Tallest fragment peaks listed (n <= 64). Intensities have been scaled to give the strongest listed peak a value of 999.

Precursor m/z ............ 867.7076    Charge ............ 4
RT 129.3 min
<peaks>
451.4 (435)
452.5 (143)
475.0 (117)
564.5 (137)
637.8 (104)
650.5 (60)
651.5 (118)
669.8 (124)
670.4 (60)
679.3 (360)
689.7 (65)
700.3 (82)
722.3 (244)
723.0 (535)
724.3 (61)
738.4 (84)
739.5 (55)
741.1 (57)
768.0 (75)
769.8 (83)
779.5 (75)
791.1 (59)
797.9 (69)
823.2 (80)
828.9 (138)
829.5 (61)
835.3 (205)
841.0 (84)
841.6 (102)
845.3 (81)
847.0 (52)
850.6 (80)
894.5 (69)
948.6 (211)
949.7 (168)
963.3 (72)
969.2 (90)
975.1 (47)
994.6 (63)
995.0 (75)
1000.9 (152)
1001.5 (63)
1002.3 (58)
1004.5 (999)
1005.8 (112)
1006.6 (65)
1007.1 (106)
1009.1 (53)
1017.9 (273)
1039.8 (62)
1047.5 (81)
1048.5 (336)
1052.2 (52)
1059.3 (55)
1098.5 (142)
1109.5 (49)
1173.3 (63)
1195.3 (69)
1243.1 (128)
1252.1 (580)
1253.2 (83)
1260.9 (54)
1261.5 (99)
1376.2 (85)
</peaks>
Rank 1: (+304.21)-FVVEDYDTTSPNDFVGQSTLPLSSLK(+304.21) - very strong
Calculated monoisotopic mass: 3466.8005 Da
Share of listed intensity explained: 34%
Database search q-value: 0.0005
Protein match: 1-phosphatidylinositol 4,5-bisphosphate phosphodiesterase delta-3 (Plcd3, Q8K2J0)
Species: Mus musculus
Measured neutral mass: 3466.801 Da
What each peak is: 451.4 [y1] | 475.0 [y6++] | 564.5 [y2] | 650.5 [b3] | 651.5 [y3] | 689.7 [y10++] | 738.4 [y4] | 779.5 [b4] | 841.0 [y13++] | 948.6 [y6] | 1004.5 [y16++] | 1017.9 [b15++] | 1047.5 [y17++] | 1098.5 [y18++] | 1260.9 [b20++]

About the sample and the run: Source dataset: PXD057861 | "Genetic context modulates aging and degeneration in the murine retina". Taxon: Mus musculus. The sample: material: retina; mixed conditions: nine mouse strains at 4, 12 and 18 months, both sexes, plus pooled carrier channel. Protein digestion was performed with trypsin. The instrument was Orbitrap Eclipse, and the fragmentation method was CID. Fragments were measured at unit resolution, so match them within 0.5 m/z.